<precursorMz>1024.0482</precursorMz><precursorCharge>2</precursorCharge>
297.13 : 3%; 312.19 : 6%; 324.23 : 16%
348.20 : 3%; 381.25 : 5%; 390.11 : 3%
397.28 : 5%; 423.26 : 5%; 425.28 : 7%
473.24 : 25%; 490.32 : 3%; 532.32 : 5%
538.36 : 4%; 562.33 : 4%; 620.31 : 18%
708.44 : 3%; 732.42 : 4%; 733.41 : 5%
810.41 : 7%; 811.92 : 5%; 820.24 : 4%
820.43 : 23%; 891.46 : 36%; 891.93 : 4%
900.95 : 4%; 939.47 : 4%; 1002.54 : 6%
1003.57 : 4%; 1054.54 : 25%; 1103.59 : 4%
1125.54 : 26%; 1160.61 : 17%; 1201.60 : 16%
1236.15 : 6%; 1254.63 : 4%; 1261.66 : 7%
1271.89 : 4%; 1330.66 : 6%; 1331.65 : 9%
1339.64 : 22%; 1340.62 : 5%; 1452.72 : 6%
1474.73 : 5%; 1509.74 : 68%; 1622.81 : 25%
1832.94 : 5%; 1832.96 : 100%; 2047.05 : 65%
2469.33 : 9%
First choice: LTPLLGLDVWEHSYYLK (99%)
PTMs: none
Protein match: Superoxide dismutase (sodA, A0A060HP82)
Protein positions: 172-188
Species: Nitrososphaera viennensis
Precursor neutral mass: 2046.082 Da
Ions assigned:
y3 +YLK: 423.26
y6 +HSY: 810.41
y7 +E: 939.47
y8 +W: 1125.54
y10 +DV: 1339.64
y11 +L: 1452.72
y12 +G: 1509.74
y13 +L: 1622.81
y13^2: 811.92
y15 +PL: 1832.96
b3 +LTP: 312.19
b4 +L: 425.28
b5 +L: 538.36
a4: 397.28
int. PLL: 324.23
int. PLLG: 381.25

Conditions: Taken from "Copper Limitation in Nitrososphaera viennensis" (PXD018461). Derived from Nitrososphaera viennensis EN76. Experimental condition: strain: EN76; material: cells; treatment: copper limitation (TETA chelator); time: 13 days; extract: TRIzol protein extract. For digestion, trypsin was used. Tandem mass spectra were obtained on Q Exactive Plus. Note that fragments of known charge are reported as if singly charged.